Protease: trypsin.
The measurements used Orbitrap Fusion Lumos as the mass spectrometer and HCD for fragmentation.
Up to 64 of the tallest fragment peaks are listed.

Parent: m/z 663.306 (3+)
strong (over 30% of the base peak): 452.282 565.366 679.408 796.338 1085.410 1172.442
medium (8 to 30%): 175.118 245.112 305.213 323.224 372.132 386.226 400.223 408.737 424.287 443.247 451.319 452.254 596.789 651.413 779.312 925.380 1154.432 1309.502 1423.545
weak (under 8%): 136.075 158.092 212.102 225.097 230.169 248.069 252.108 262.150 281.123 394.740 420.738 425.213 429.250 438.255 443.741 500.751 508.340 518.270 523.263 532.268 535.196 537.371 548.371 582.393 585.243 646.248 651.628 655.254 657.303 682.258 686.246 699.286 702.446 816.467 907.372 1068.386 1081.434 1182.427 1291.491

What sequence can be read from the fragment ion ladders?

The precursor m/z of 663.306 at charge 3+ translates to a neutral mass of 1986.896 Da.

y ions: C-terminus first, starting mass water plus a proton (19.018):
y1 175.118: +156.100 = R
y2 262.150: +87.032 = S
y3 425.213: +163.063 = Y
y4 585.243: +160.030 = C(+57.02)
y5 699.286: +114.043 = N
y6 796.338: +97.052 = P
y7 925.380: +129.042 = E
y8 1085.410: +160.030 = C(+57.02)
y9 1172.442: +87.032 = S
y10 1309.502: +137.060 = H
y11 1423.545: +114.043 = N
From the end of the y ladder to the whole peptide (MH+): 564.36 = maybe F + L/I, after taking off the terminal +304.21; order not shown

b series from the N-terminal end, starting value H+ (1.007):
b1 452.282: +451.275 = F with the terminal +304.21
b2 565.366: +113.084 = L/I
b3 679.408: +114.042 = N
b4 816.467: +137.059 = H

This spectrum was matched to [TMTpro]-FINHSC[Carbamidomethyl]EPNC[Carbamidomethyl]YSR, which has a computed mass of 1986.900 Da. Caveat: nothing in these steps tells L from I.

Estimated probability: 99%
Interpreted peaks: imm. Y = 136.075 | y1-NH3 = 158.092 | y1 = 175.118 | internal PN = 212.102 | internal HS = 225.097 | internal SC[Carbamidomethyl] = 248.069 | internal NH = 252.108 | y2 = 262.150 | tag ion = 305.213 | internal PNC[Carbamidomethyl] = 372.132 | b4-NH3++ = 400.223 | b4++ = 408.737 | a1 = 424.287 | y3 = 425.213 | b5-H2O++ = 443.247 | b5-NH3++ = 443.741 | b5++ = 452.254 | b1 = 452.282 | b6-H2O++ = 523.263 | b6++ = 532.268 | internal PNC[Carbamidomethyl]Y = 535.196 | a2 = 537.371 | b2 = 565.366 | y4 = 585.243 | b7++ = 596.789 | y10-H2O++ = 646.248 | a3 = 651.413 | y10++ = 655.254 | precursor-H2O+++ = 657.303 | b3 = 679.408 | y5-NH3 = 682.258 | y5 = 699.286 | y6-NH3 = 779.312 | y6 = 796.338 | b4 = 816.467 | y7-H2O = 907.372 | y7 = 925.380 | y8-NH3 = 1068.386 | y8 = 1085.410 | y9-H2O = 1154.432 | y9 = 1172.442 | y10-H2O = 1291.491 | y10 = 1309.502 | y11 = 1423.545